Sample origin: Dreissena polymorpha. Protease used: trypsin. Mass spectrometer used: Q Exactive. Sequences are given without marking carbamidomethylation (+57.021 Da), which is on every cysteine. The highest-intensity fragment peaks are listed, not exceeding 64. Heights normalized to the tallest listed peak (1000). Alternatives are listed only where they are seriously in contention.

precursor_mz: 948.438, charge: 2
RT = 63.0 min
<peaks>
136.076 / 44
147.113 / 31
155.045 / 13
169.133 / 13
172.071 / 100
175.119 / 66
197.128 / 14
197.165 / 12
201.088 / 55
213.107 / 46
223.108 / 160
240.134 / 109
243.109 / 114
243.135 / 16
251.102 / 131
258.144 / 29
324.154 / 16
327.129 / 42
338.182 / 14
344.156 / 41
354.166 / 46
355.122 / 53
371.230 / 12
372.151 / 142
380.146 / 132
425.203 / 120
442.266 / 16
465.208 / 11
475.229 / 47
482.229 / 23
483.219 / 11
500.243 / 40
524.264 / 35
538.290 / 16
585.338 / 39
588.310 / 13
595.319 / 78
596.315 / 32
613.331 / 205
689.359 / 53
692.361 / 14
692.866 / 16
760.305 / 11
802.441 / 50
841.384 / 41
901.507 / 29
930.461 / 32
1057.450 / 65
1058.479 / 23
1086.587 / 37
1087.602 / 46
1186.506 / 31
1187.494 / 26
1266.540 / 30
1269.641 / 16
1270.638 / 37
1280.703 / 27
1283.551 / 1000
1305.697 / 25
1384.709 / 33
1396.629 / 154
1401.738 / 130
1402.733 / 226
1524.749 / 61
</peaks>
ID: GNAEKIPESEMWWYR
Conf.: 99%
Other candidates: -
Mods: none; Calculated mass: 1894.8672 Da; Matched intensity: 61%; Backbone bonds with an ion: 11 of 14; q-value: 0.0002; Organism: Dreissena polymorpha
Fragment matches:
Imm-Y	136.076
b2-NH3	155.045
b2	172.071
y1	175.119
internal AE	201.088
internal EK-H2O	240.134
b3	243.109
internal EK	258.144
y2	338.182
a4	344.156
b4-NH3	355.122
internal EKI	371.230
b4	372.151
internal AEKI	442.266
b5-H2O	482.229
b5-NH3	483.219
b5	500.243
y3	524.264
a6	585.338
b6-H2O	595.319
b6-NH3	596.315
b6	613.331
b7-H2O	692.361
y5	841.384
y7	1057.450
y8	1186.506
y9-NH3	1266.540
y9	1283.551
y10	1396.629
y11	1524.749